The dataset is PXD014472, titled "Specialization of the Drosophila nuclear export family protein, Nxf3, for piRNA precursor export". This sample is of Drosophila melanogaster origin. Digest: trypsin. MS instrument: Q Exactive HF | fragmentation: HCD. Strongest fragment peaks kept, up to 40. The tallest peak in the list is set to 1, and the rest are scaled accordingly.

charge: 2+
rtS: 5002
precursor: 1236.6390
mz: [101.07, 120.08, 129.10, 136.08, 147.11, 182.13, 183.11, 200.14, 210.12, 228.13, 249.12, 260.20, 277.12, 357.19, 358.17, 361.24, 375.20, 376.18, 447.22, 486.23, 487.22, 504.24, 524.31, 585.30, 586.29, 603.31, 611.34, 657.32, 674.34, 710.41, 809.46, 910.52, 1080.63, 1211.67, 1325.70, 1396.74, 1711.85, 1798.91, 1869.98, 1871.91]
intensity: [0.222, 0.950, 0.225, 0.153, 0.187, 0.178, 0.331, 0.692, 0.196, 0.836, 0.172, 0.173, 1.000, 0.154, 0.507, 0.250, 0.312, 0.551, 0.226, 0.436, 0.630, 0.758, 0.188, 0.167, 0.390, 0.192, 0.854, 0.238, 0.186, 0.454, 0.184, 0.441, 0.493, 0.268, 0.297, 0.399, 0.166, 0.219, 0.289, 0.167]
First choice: QVFEVASSDLANMGITVVSYTIK - confident
Modifications: none; Formula: C110H178N26O36S; Theoretical neutral mass: 2471.2618 Da; Mass error: +0.7 ppm; Matched intensity: 94%; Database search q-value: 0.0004; Protein match: Flotillin-1 (Flo1, O61491); Species: Drosophila melanogaster; Neutral mass: 2471.263 Da
Interpreted peaks: 101.07: a1 | 120.08: immonium F | 129.10: y1-H2O | 136.08: immonium Y | 147.11: y1 | 200.14: a2 | 210.12: b2-H2O | 228.13: b2 | 249.12: int(FE-CO) | 260.20: y2 | 277.12: int(FE) | 357.19: b3-H2O | 358.17: b3-NH3 | 361.24: y3 | 375.20: b3 | 376.18: int(VFE) | 447.22: int(FEVA) | 486.23: b4-H2O | 487.22: b4-NH3 | 504.24: b4 | 524.31: y4 | 585.30: b5-H2O | 586.29: b5-NH3 | 603.31: b5 | 611.34: y5 | 657.32: b6-NH3 | 674.34: b6 | 710.41: y6 | 809.46: y7 | 910.52: y8 | 1080.63: y10 | 1211.67: y11 | 1325.70: y12 | 1396.74: y13 | 1798.91: y17 | 1869.98: y18